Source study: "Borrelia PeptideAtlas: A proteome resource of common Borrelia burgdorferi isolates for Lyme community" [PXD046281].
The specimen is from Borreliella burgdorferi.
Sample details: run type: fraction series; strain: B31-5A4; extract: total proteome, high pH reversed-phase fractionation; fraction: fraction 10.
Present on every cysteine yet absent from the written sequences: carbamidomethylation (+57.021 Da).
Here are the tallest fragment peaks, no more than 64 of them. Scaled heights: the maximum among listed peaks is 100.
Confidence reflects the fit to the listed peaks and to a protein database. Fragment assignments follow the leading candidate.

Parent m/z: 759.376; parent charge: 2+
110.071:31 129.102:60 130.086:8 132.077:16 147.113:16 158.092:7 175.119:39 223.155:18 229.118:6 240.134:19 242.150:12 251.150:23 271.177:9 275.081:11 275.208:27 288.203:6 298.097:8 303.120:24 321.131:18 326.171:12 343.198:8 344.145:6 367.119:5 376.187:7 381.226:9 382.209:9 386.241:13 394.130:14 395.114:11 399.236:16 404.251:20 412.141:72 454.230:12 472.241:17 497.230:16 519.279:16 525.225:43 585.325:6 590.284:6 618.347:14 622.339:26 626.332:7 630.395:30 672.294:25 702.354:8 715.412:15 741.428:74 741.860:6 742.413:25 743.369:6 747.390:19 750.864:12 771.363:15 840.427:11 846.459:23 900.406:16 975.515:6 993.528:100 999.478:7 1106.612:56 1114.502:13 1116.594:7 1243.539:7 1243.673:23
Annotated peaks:
147.113: y1 +K
275.208: y2 +K
404.251: y3 +E
519.279: y4 +D
618.347: y5 +V
747.390: y6 +E
846.459: y7 +V
993.528: y8 +F
1106.612: y9 +I
1243.673: y10 +H
622.339: y10++
702.354: y11++ +C
275.081: b2 +NC
412.141: b3 +H
525.225: b4 +I
672.294: b5 +F
771.363: b6 +V
900.406: b7 +E
999.478: b8 +V
1114.502: b9 +D
1243.539: b10 +E
129.102: y1-H2O
130.086: y1-NH3
386.241: y3-H2O
975.515: y8-H2O
394.130: b3-H2O
395.114: b3-NH3
497.230: a4
743.369: a6
750.864: p-NH3++
223.155: HI-CO internal
229.118: VE internal
251.150: HI internal
298.097: CH internal
344.145: EVD internal
376.187: FVE internal
472.241: VDEK internal
110.071: imm H
Assignment: NCHIFVEVDEKK
Estimated confidence: confident
PTMs: only the fixed ones
Formula: C66H104N18O21S
Calculated monoisotopic mass: 1516.7344 Da
Share of listed intensity explained: 67%
Measured neutral mass: 1516.737 Da
Residues the ladder does not order: none